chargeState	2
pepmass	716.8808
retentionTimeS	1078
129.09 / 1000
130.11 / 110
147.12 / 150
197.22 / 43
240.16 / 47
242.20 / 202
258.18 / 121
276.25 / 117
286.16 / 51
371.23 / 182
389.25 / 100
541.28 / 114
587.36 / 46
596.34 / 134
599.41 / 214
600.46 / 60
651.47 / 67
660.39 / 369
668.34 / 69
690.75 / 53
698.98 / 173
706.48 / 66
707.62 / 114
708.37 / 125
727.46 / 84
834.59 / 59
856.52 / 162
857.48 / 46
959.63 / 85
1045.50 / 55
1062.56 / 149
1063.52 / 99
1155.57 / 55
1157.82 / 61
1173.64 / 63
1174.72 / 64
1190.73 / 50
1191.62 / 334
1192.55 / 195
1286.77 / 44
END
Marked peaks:
ion	m/z
y1-H2O	129.09
y1	147.12
b2	242.20
y2-H2O	258.18
y2	276.25
b3	371.23
y11-H2O^2+	587.36
y11^2+	596.34
y12-H2O^2+	651.47
y12^2+	660.39
y10-NH3	1045.50
y10	1062.56
y10 M+1	1063.52
b11	1157.82
y11-H2O	1173.64
y11-NH3	1174.72
y11	1191.62
y11 M+1	1192.55
b12	1286.77
Best match: LQEMAGKRSGVEK
Estimated confidence: 0.85
Other candidates: something unlisted, probability 0.15
Modified residues: none
Calculated monoisotopic mass: 1431.7504 Da
Mass error: -2.3 ppm
Cleavages seen: 5 of 12
Measured neutral mass: 1431.747 Da
Residues the ladder does not order: M4-V11

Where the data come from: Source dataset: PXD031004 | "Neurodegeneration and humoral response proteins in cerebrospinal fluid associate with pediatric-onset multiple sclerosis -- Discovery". The sample analysed here came from Homo sapiens. Experimental condition: material: cerebrospinal fluid; time: first demyelinating attack. The protease here was trypsin. The peptides were measured on Orbitrap Fusion. Low-resolution MS/MS; allow 0.5 m/z on fragment masses.